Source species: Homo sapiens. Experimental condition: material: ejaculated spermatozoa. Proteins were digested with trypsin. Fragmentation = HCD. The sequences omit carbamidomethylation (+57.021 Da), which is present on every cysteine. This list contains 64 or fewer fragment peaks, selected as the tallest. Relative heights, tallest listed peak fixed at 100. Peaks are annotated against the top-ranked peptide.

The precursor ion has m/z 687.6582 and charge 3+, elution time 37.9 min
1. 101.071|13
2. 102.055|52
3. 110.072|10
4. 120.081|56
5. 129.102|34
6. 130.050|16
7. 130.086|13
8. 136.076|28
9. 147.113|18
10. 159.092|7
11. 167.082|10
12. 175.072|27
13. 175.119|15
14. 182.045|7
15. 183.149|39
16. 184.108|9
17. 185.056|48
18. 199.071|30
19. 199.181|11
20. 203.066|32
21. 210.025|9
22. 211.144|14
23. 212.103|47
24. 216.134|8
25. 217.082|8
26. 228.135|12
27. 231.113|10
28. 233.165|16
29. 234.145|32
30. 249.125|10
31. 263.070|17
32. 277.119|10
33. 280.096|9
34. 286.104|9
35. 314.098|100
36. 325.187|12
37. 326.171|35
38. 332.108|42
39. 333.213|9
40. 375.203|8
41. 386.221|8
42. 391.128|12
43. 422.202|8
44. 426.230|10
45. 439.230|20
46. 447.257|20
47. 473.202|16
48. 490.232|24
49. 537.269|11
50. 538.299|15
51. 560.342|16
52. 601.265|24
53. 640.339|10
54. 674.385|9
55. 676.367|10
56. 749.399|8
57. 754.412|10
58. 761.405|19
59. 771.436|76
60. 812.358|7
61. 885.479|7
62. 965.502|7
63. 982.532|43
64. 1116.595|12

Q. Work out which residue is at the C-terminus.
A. Lysine [K].

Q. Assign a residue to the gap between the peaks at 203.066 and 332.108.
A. The difference is 129.042, which corresponds to glutamate (E), residue mass 129.043.

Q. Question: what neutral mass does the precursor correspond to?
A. It is 2059.953 Da, since (m/z − 1.00728) × 3 gives that value.

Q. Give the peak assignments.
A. {"147.113": "y1", "234.145": "y2", "333.213": "y3", "447.257": "y4", "560.342": "y5", "674.385": "y6", "771.436": "y7", "386.221": "y7^2", "885.479": "y8", "982.532": "y9", "203.066": "b2", "332.108": "b3", "129.102": "y1-18", "130.086": "y1-17", "216.134": "y2-18", "754.412": "y7-17", "965.502": "y9-17", "185.056": "b2-18", "314.098": "b3-18", "175.072": "a2", "183.149": "int. PI-28", "184.108": "int. PN-28", "199.071": "int. SE-18", "211.144": "int. PI", "212.103": "int. PN", "217.082": "int. SE", "228.135": "int. NL", "249.125": "int. EF-28", "263.070": "int. DM(ox)", "277.119": "int. EF", "325.187": "int. PNL", "326.171": "int. PID", "391.128": "int. DM(ox)Q", "439.230": "int. NPNL", "538.299": "int. PNLNV", "601.265": "int. PIDM(ox)Q", "101.071": "imm. Q", "102.055": "imm. E", "120.081": "imm. F"}

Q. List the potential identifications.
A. DSEFPIDM(ox)QPNPNLNVSK, 0.99

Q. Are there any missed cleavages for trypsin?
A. No missed cleavages.